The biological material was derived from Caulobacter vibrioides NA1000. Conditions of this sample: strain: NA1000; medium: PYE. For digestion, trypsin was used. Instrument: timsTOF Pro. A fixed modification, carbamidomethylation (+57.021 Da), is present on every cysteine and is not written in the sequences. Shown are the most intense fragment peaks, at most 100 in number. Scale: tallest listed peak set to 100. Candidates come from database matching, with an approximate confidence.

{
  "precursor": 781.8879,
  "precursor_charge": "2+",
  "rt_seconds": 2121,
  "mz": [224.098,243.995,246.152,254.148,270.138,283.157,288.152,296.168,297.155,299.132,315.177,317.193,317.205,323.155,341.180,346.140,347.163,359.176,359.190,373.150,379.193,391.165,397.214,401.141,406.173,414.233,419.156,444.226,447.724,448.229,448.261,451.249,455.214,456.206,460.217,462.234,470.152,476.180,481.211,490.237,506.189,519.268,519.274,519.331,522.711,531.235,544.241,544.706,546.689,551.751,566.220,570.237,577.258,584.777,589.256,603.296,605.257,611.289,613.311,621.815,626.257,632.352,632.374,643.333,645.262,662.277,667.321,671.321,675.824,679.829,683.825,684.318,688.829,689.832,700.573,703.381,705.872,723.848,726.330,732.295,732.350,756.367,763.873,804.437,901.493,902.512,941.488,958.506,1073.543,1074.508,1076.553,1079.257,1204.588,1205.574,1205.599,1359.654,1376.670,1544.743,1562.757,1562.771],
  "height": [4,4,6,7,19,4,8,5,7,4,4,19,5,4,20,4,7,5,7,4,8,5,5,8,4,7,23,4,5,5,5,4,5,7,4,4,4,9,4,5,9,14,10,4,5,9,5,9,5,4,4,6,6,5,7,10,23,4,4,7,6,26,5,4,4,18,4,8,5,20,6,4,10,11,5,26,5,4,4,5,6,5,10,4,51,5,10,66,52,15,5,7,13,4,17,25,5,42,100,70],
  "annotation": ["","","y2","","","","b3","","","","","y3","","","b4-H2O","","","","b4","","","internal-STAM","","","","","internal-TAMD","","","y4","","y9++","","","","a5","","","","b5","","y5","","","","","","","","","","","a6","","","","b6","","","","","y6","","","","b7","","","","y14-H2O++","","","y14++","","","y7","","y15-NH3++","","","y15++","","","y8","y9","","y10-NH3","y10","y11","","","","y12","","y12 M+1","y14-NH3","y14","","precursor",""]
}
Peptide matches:
* VSTAMDGPTALAMAAR [very high]
Share of listed intensity explained: 54% | Cleavages seen: 14 of 15 | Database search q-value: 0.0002 | Observed mass: 1561.761 Da | Peptide ends: one end was not made by the enzyme | Residues the ladder does not order: A15-R16